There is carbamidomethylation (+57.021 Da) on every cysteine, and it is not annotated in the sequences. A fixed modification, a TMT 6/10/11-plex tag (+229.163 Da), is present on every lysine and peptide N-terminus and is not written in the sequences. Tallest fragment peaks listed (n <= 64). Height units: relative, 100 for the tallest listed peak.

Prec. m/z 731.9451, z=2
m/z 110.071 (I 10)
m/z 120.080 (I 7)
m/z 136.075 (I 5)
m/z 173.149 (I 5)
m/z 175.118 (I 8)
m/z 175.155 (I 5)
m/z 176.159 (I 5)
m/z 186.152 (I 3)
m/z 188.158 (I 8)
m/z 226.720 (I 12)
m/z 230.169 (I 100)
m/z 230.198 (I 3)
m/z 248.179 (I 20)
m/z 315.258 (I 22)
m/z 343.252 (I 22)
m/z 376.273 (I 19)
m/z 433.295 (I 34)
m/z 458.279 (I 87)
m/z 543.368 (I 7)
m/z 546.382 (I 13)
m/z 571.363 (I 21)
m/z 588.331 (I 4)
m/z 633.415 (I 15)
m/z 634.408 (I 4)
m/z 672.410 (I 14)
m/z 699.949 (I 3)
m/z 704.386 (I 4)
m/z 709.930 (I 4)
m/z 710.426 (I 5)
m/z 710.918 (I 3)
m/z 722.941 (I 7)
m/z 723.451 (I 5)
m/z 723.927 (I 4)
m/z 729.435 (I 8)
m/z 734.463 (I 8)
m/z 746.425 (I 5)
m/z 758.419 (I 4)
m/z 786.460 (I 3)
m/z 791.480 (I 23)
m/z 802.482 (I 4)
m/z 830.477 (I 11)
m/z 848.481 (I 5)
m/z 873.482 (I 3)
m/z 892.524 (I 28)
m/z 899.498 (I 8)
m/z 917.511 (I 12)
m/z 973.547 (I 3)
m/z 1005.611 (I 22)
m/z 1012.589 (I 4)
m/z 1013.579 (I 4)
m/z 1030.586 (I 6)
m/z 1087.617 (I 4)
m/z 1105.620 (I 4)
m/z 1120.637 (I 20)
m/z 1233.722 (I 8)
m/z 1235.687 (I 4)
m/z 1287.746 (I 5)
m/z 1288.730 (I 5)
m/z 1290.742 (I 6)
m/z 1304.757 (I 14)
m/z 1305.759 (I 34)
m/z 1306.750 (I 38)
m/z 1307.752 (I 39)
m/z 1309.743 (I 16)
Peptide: IDITGTSIGK - very high
Mods: only the fixed ones
Chemical formula: C59[13C]8H117N13[15N]2O20
Precursor error: -3.5 ppm
Share of listed intensity explained: 63%
Bonds covered: 9 of 9
Fragment matches: 376.273 -> y(1), 433.295 -> y(2), 546.382 -> y(3), 633.415 -> y(4), 734.463 -> y(5), 791.480 -> y(6), 892.524 -> y(7), 1005.611 -> y(8), 1120.637 -> y(9), 343.252 -> b(1), 458.279 -> b(2), 571.363 -> b(3), 672.410 -> b(4), 729.435 -> b(5), 830.477 -> b(6), 917.511 -> b(7), 1030.586 -> b(8), 1087.617 -> b(9), 899.498 -> b(7)-H2O, 1012.589 -> b(8)-H2O, 315.258 -> a(1), 543.368 -> a(3), 802.482 -> a(6), 722.941 -> precursor-H2O^2+, 230.169 -> whole tag, 634.408 -> y(4) 13C, 723.451 -> precursor-H2O^2+ 13C, 1013.579 -> b(8)-H2O 13C

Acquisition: Source species: Arabidopsis thaliana. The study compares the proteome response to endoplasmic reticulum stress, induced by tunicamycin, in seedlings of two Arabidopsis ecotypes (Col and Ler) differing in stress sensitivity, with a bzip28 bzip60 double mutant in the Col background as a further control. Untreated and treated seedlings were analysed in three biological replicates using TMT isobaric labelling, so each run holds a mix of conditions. Sample details: material: whole seedlings. The proteins underwent trypsin digestion. Mass spectrometer: Q Exactive. Fragmentation method: HCD.